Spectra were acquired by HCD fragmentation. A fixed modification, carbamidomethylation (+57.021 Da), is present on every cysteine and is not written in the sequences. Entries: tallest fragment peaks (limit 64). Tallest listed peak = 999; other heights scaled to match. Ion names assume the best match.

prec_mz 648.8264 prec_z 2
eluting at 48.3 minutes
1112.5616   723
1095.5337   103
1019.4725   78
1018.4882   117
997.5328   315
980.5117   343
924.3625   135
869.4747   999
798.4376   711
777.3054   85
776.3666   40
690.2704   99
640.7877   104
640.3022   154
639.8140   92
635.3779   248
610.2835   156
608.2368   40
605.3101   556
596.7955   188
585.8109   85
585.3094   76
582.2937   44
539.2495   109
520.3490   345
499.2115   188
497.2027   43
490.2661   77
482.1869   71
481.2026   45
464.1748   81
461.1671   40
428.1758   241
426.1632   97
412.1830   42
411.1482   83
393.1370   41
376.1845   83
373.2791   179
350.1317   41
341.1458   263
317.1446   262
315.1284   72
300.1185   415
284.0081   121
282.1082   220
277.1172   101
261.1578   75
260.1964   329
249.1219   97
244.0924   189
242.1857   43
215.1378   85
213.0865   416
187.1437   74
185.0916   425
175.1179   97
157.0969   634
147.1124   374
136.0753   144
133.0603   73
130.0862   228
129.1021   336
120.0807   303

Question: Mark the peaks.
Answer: 147.1124 [y1], 260.1964 [y2], 373.2791 [y3], 520.3490 [y4], 635.3779 [y5], 798.4376 [y6], 869.4747 [y7], 997.5328 [y8], 1112.5616 [y9], 605.3101 [y10++], 185.0916 [b2], 300.1185 [b3], 428.1758 [b4], 499.2115 [b5], 777.3054 [b7], 924.3625 [b8], 129.1021 [y1-H2O], 130.0862 [y1-NH3], 242.1857 [y2-H2O], 980.5117 [y8-NH3], 490.2661 [y8-H2O++], 1095.5337 [y9-NH3], 596.7955 [y10-NH3++], 282.1082 [b3-H2O], 411.1482 [b4-NH3], 481.2026 [b5-H2O], 482.1869 [b5-NH3], 157.0969 [a2], 639.8140 [p-H2O++], 213.0865 [int(PD)], 244.0924 [int(DQ)], 261.1578 [int(FL)], 315.1284 [int(DQA)], 341.1458 [int(PDQ)], 350.1317 [int(AYD)], 376.1845 [int(DFL)], 412.1830 [int(PDQA)], 426.1632 [int(YDF)], 497.2027 [int(AYDF)], 539.2495 [int(YDFL)], 690.2704 [int(PDQAYD)], 120.0807 [imm. F], 136.0753 [imm. Y]

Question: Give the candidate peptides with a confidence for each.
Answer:
- SPDQAYDFLLK	0.99

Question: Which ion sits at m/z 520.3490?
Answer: The ion y4 gives the peak at m/z 520.3490; it corresponds to the last 4 residues (FLLK), charge 1+.

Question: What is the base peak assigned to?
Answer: The peak at m/z 869.4747 belongs to y7, i.e. the last 7 residues (AYDFLLK), charge 1+.

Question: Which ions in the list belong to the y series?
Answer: y1, y2, y3, y4, y5, y6, y7, y8, y9 and y10.